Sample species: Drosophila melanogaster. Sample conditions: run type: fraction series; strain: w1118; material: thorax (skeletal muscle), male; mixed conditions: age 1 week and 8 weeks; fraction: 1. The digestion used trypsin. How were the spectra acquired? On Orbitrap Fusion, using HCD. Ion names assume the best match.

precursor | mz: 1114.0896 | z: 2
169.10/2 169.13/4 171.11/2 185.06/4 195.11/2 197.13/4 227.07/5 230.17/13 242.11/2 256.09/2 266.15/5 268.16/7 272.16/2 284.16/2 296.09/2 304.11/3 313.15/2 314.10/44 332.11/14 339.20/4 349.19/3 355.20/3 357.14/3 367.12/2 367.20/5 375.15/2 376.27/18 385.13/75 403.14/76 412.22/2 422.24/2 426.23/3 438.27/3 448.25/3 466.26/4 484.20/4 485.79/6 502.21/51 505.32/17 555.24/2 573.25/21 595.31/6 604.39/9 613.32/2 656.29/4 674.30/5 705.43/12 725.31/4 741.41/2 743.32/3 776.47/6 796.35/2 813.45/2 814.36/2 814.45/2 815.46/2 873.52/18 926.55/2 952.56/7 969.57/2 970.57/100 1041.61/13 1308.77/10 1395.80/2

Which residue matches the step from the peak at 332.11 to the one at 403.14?
The spacing of 71.03 matches alanine (A), whose residue mass is 71.04.

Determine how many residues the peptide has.
Its length is 21 residues.

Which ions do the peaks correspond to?
- y1 +K(+229.16), 376.27
- y2 +E, 505.32
- y3 +V, 604.39
- y4 +T, 705.43
- y5 +A, 776.47
- y6 +P, 873.52
- y7 +P, 970.57
- y8 +A, 1041.61
- y11 +PVA, 1308.77
- y12 +S, 1395.80
- b3 +(+42.01)-SDS, 332.11
- b4 +A, 403.14
- b5 +V, 502.21
- b6 +A, 573.25
- b7 +T, 674.30
- y7-H2O, 952.56
- b2-H2O, 227.07
- b3-H2O, 314.10
- b4-H2O, 385.13
- b5-H2O, 484.20
- b6-H2O, 555.24
- b7-H2O, 656.29
- b8-H2O, 743.32
- b9-H2O, 814.36
- a3, 304.11
- a4, 375.15
- internal-AP, 169.10
- internal-PV-CO, 169.13
- internal-AV, 171.11
- internal-PP, 195.11
- internal-PV, 197.13
- internal-APP, 266.15
- internal-PVA, 268.16
- internal-VAT, 272.16
- internal-SPV, 284.16
- internal-PVAA, 339.20
- internal-ASPV, 355.20
- internal-PPAT, 367.20
- internal-PPATV, 466.26
- internal-PPATVE, 595.31
- intact tag, 230.17

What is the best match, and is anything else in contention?
* (+42.01)-SDSAVATSASPVAAPPATVEK(+229.16) (99%)

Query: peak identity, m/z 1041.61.
That's y8 at m/z 1041.61, in other words the last 8 residues (APPATVEK), charge 1+.

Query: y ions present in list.
y1, y2, y3, y4, y5, y6, y7, y8, y11 and y12.

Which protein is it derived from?
Histone H1 (His1, P02255), residues 2 to 22; the same sequence is also encoded elsewhere (other genes: 5).

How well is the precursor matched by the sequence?
Error +2.9 ppm vs. calculated m/z 1114.0864.